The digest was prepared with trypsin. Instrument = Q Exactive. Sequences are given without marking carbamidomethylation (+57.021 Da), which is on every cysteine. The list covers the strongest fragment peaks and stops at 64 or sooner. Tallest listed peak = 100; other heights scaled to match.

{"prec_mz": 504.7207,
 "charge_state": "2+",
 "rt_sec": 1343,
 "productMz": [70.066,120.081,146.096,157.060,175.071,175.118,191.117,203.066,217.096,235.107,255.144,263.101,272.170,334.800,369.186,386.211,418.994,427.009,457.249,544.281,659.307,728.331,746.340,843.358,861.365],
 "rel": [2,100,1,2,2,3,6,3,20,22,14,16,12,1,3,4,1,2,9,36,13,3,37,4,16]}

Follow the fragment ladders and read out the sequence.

Neutral precursor mass: 1007.427 Da, from m/z 504.7207 at charge 2+.

y-ion series, C-terminus onward, starting at 19.018 (water plus a proton):
y1 175.118: +156.100 = R
y2 272.170: +97.052 = P
y3 386.211: +114.041 = N
y4 457.249: +71.038 = A
y5 544.281: +87.032 = S
y6 659.307: +115.026 = D
y7 746.340: +87.033 = S
y8 861.365: +115.025 = D
Whole peptide (MH+) minus the last y ion: 147.07 = F

Peptide: FDSDSANPR | calculated mass: 1007.431 Da.

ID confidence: almost certain, 99%
Fragment ions: 70.066 P immonium, 120.081 F immonium, 175.071 DS-CO internal, 175.118 y1, 203.066 DS internal, 235.107 a2, 255.144 y2-NH3, 263.101 b2, 272.170 y2, 369.186 y3-NH3, 386.211 y3, 457.249 y4, 544.281 y5, 659.307 y6, 728.331 y7-H2O, 746.340 y7, 843.358 y8-H2O, 861.365 y8